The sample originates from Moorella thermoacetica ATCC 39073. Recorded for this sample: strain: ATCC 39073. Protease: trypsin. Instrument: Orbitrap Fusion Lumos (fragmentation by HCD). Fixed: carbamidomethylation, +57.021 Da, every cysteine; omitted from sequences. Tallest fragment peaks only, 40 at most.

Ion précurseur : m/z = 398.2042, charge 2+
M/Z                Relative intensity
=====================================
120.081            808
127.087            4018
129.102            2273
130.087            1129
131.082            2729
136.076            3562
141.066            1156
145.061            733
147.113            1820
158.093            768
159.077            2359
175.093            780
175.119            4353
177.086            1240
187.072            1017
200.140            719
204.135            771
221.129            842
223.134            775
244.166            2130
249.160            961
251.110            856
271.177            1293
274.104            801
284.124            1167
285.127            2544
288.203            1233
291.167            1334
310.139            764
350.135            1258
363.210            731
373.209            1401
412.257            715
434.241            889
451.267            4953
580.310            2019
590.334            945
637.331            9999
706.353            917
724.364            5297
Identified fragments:
m/z 131.082: a2+
m/z 136.076: imm Y
m/z 141.066: b2-H2O+
m/z 145.061: SG internal
m/z 158.093: y1-NH3+
m/z 159.077: b2+
m/z 175.119: y1+
m/z 187.072: GE internal
m/z 271.177: y2-NH3+
m/z 274.104: SGE internal
m/z 288.203: y2+
m/z 350.135: GEY internal
m/z 434.241: y3-NH3+
m/z 451.267: y3+
m/z 580.310: y4+
m/z 637.331: y5+
m/z 706.353: y6-H2O+
m/z 724.364: y6+
Candidate: ASGEYIR
Chance of being right: 99%
Monoisotopic mass: 794.3923 Da | Precursor error: +2.0 ppm | Backbone bonds with an ion: 6 of 6 | Neutral mass: 794.394 Da | Stretches of unproven order: none